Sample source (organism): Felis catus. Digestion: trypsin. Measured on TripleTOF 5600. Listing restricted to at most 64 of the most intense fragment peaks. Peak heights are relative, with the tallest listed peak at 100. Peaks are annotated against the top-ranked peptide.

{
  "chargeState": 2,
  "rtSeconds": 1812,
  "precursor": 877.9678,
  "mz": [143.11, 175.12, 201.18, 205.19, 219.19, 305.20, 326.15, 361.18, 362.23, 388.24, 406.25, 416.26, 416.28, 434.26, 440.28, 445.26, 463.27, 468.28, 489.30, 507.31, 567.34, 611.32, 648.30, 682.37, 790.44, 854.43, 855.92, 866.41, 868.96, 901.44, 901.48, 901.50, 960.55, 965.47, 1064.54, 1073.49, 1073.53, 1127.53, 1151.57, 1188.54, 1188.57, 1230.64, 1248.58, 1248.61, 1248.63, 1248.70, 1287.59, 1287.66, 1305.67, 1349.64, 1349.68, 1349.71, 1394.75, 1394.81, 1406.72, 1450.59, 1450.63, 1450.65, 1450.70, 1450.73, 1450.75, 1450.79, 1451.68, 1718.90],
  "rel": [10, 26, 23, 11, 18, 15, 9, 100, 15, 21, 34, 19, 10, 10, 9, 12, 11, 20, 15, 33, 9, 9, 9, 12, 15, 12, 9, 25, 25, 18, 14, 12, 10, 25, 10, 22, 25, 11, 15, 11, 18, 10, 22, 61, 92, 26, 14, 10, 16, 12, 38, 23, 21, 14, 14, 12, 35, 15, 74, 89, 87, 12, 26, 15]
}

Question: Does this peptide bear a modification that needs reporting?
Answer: The answer is yes: an iTRAQ 8-plex tag on the N-terminus.

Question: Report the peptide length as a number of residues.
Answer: The peptide has 14 residues.

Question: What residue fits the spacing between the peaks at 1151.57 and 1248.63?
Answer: Here the gap is 97.06, a match for proline (P) with its residue mass of 97.05.

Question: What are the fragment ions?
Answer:
175.12  y(1) +R
361.18  y(3) +GE
648.30  y(6) +TAD
866.41  y(8) +AF
965.47  y(9) +V
1064.54  y(10) +V
1151.57  y(11) +S
1248.63  y(12) +P
1349.68  y(13) +T
507.31  b(2) +(itraq8)-TT
1394.75  b(11)
489.30  b(2)-18
868.96  precursor-18(2+)

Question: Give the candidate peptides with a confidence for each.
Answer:
* (itraq8)-TTPSVVAFTADGER (99%)

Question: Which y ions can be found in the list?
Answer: y1, y3, y6, y8, y9, y10, y11, y12 and y13.

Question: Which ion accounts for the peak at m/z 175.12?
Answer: Assignment for m/z 175.12: y(1), i.e. the last residue (R), charge 1+.

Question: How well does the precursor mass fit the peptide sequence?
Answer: m/z (calc) = 877.9649; error = +3.3 ppm.

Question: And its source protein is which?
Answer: Stress-70 protein, mitochondrial (HSPA9, A0ABI7Z9Y6), residues 86 to 99.